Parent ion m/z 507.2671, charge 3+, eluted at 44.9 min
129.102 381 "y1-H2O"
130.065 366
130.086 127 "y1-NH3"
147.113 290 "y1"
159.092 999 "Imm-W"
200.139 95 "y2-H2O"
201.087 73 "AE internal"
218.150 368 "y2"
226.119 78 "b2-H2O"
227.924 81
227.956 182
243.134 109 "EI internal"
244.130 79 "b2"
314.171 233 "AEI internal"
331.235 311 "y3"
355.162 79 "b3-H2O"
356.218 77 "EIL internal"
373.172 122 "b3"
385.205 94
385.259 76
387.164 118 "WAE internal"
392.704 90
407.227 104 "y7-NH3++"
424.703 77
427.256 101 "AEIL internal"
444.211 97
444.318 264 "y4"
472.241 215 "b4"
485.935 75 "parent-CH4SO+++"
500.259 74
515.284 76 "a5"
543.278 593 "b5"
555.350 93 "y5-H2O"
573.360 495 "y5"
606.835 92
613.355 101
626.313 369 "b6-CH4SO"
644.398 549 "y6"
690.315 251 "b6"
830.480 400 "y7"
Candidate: DKEVAM(ox)WAEILAK [secure]
Modifications: oxidation on M6; Elemental formula: C68H110N16O21S; Calculated monoisotopic mass: 1518.7752 Da; Precursor mass error: +2.8 ppm; Share of listed intensity explained: 84%; Bonds covered: 11 of 12; Precursor neutral mass: 1518.779 Da; Order taken from the database: D1-K2

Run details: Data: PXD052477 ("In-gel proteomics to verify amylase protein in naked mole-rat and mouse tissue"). The study covers Mus musculus and Heterocephalus glaber. Sample details: extract: in-gel tryptic digest. Enzyme used for proteolysis: trypsin. Note that the data were acquired on Orbitrap Exploris 480 with HCD fragmentation.